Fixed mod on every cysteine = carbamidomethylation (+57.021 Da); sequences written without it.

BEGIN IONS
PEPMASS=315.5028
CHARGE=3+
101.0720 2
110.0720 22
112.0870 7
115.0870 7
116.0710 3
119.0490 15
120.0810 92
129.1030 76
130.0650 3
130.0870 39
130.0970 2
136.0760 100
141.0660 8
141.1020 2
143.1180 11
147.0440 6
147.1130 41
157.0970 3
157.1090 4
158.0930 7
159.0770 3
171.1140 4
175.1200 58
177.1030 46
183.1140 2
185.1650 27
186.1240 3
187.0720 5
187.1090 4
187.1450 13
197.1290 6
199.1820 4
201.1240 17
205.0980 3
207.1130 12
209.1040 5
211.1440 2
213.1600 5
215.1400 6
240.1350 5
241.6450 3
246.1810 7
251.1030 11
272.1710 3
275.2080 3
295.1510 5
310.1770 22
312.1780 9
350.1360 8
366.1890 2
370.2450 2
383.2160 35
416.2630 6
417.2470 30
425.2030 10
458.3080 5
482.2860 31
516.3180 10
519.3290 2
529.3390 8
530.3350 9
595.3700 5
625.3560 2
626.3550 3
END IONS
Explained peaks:
- 110.07: immonium H
- 112.09: immonium R-NH3
- 136.08: immonium Y
- 157.11: y1-H2O+
- 158.09: y1-NH3+
- 175.12: y1+
- 207.11: a2+
- 241.65: y4++
- 295.15: y2-NH3+
- 312.18: y2+
- 350.14: b3+
- 366.19: y3-NH3+
- 383.22: y3+
- 482.29: y4+
- 595.37: y5+
Likeliest peptide: YADLVAHR
Confidence: 99%
Molecular formula: C42H65N13O12 | Monoisotopic mass: 943.4876 Da | Mass error: -1.1 ppm | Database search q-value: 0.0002 | Protein match: Chromosome disjunction protein 3 (NCU03065, Q7SCS6) | Position in protein: 832-839 | Taxon: Neurospora crassa | Order not shown by the fragments: Y1-D3

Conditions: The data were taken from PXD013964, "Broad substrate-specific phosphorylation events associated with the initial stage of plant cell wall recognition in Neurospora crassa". This sample is of Neurospora crassa origin. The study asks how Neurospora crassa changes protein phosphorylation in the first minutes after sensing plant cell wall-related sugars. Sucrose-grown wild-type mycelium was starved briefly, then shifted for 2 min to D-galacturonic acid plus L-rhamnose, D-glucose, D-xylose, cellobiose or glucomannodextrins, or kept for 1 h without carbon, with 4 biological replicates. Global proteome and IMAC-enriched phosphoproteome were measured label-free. Recorded for this sample: strain: FGSC 2489; genotype: wild type; medium: Vogel's salts, pre-grown on 2% sucrose; treatment: cellobiose; dose: 0.5%; time: 2 minute. Protease: trypsin. Which instrument? Q Exactive.